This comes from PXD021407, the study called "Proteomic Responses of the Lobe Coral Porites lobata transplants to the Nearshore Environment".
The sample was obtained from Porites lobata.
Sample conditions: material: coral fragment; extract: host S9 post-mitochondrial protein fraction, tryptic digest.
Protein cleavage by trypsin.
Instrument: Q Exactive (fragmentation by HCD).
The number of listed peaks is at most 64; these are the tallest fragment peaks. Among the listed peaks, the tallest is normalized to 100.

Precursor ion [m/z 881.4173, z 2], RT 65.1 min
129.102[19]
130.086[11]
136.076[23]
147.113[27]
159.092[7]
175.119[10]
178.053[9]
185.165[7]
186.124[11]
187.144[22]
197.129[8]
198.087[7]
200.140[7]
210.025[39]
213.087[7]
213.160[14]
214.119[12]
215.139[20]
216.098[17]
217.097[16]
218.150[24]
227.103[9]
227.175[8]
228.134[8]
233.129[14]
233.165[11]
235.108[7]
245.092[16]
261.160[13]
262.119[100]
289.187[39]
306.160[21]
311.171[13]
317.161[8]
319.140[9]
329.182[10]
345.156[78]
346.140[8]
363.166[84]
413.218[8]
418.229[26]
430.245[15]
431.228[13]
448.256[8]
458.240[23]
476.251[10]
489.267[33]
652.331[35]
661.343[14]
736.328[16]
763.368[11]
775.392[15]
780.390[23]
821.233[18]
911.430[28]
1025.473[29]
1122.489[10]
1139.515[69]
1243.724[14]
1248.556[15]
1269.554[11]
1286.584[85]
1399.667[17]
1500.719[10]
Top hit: FNTLFNNMQYAEAAK (high)
Modifications: none; Chemical formula: C79H116N20O24S; Calculated monoisotopic mass: 1760.8192 Da; Mass error: +0.5 ppm; Explained intensity: 75%; Backbone bonds with an ion: 13 of 14; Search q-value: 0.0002; Residues the ladder does not order: F1-N2
What each peak is:
262.119: b2
1286.584: y11
363.166: b3
345.156: b3-H2O
1139.515: y10
289.187: y3
652.331: y6
489.267: y5
1025.473: y9
911.430: y8
147.113: y1
418.229: y4
218.150: y2
136.076: imm. Y
458.240: b4-H2O
780.390: y7
187.144: int(TL-CO)
215.139: int(TL)
129.102: y1-H2O
1399.667: y12
216.098: int(NT)
245.092: b2-NH3
311.171: int(NTL-H2O)
261.160: int(LF)
130.086: y1-NH3
1269.554: y11-NH3
763.368: y7-NH3
233.165: int(LF-CO)
476.251: b4
329.182: int(NTL)
1500.719: y13
1122.489: y10-NH3
197.129: int(TL-H2O)
346.140: b3-NH3
448.256: a4
198.087: int(NT-H2O)
200.140: y2-H2O
235.108: int(YA)